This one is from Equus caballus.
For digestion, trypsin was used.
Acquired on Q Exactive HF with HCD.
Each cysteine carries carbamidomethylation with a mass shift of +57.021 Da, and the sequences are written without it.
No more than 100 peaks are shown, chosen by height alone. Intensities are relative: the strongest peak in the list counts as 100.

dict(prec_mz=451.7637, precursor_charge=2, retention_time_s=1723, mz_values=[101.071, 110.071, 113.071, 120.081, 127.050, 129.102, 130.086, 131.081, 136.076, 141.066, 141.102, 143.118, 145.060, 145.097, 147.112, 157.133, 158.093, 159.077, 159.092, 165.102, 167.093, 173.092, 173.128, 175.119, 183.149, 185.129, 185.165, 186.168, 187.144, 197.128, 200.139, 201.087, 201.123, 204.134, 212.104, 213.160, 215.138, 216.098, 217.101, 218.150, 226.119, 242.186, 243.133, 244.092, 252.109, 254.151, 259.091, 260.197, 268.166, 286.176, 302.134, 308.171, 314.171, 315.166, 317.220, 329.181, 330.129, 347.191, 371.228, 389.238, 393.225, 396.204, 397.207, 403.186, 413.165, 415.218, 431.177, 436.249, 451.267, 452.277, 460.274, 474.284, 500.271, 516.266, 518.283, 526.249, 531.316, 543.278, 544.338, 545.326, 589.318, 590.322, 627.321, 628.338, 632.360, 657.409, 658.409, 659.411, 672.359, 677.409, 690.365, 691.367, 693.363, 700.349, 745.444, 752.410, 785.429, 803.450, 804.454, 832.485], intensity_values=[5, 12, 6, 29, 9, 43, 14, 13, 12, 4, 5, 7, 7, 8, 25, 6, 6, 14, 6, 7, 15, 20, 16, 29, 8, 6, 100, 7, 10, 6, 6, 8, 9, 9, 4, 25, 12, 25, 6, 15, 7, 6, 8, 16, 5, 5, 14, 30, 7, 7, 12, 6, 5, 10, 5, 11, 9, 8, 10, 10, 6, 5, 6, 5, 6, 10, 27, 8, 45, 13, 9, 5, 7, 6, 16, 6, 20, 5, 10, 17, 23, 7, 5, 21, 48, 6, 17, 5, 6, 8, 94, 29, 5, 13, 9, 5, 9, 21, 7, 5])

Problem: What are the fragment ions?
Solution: 185.165 (a_2); 690.365 (y_6); 129.102 (y_1-H2O); 260.197 (y_2); 691.367 (y_6 isotope); 431.177 (internal-TAEE); 213.160 (b_2); 147.112 (y_1); 589.318 (y_5); 803.450 (y_7); 518.283 (y_4); 130.086 (y_1-NH3); 302.134 (internal-TAE); 415.218 (internal-LTAE); 389.238 (y_3); 371.228 (y_3-H2O); 330.129 (internal-AEE); 286.176 (internal-LTA); 500.271 (y_4-H2O); 804.454 (y_7 isotope); 186.168 (a_2 isotope); 268.166 (internal-LTA-H2O); 590.322 (y_5 isotope); 393.225 (y_7-H2O++); 672.359 (y_6-H2O); 242.186 (y_2-H2O)

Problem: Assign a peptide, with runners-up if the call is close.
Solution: {"VLTAEELK": "99%"}

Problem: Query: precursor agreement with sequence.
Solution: Taking 451.7633 as the calculated m/z, the error equals +0.9 ppm.

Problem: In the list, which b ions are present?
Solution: b2.

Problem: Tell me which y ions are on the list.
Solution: y1, y2, y3, y4, y5, y6 and y7.

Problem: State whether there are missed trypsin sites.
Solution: Missed cleavages: none.